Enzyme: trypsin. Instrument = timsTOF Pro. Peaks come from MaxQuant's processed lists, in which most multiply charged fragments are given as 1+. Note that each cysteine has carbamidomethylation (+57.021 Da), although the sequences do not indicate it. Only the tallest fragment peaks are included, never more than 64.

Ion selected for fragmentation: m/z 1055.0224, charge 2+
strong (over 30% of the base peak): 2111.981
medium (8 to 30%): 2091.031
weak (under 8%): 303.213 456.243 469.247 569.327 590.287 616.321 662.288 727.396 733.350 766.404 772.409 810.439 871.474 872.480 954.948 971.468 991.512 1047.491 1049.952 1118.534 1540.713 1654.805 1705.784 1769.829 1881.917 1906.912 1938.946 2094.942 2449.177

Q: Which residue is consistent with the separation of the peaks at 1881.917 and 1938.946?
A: The gap comes to 57.029. The residue that fits is glycine (G), residue mass 57.021.

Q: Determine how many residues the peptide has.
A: Residues: 20.

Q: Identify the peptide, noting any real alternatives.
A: AVGIDLGTTYSCVGVFQHGK
Estimated confidence: 99%
Not ruled out: -

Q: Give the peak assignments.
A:
ion	m/z
b5	456.243
y4	469.247
b6	569.327
y5	616.321
b8	727.396
y13-H2O^2	733.350
y7	772.409
b9-H2O	810.439
y8	871.474
b10	991.512
y10	1118.534
y14	1540.713
y17	1881.917
y18	1938.946

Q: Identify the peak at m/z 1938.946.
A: That's y18 at m/z 1938.946, in other words the last 18 residues (GIDLGTTYSCVGVFQHGK), charge 1+.

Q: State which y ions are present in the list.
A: y4, y5, y7, y8, y10, y14, y17 and y18.